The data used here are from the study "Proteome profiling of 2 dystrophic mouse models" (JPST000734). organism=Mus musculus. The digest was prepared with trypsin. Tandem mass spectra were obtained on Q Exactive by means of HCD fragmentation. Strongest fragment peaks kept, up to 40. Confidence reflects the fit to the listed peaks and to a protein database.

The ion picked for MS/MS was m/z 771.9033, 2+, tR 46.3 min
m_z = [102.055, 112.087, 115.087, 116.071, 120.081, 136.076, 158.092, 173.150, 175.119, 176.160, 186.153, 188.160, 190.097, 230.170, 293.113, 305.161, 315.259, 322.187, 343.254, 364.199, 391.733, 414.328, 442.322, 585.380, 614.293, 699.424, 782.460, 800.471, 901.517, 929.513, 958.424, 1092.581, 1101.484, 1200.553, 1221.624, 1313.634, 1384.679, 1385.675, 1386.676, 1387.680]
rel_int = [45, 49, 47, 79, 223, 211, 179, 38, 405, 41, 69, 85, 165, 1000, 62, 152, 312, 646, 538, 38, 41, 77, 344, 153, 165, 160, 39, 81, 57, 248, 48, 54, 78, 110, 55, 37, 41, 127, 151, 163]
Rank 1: [+229.1629]-LVE[+14.0157]NTEYEFR
Chance of being right: 90%
Modified residues: a TMT 6/10/11-plex tag on the N-terminus and methylation on E3
Molecular formula: C67[13C]4H108N15[15N]O22
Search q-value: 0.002
Residues the ladder does not order: none
Peak annotations:
175.12  y(1)
322.19  y(2)
614.29  y(4)
958.42  y(7)
1101.48  y(8)
1200.55  y(9)
343.25  b(1)
442.32  b(2)
585.38  b(3)
699.42  b(4)
800.47  b(5)
929.51  b(6)
1092.58  b(7)
1221.62  b(8)
158.09  y(1)-NH3
305.16  y(2)-NH3
782.46  b(5)-H2O
315.26  a(1)
414.33  a(2)
901.52  a(6)
293.11  internal-EY
102.06  immonium E
112.09  immonium R-NH3
120.08  immonium F
136.08  immonium Y
230.17  intact tag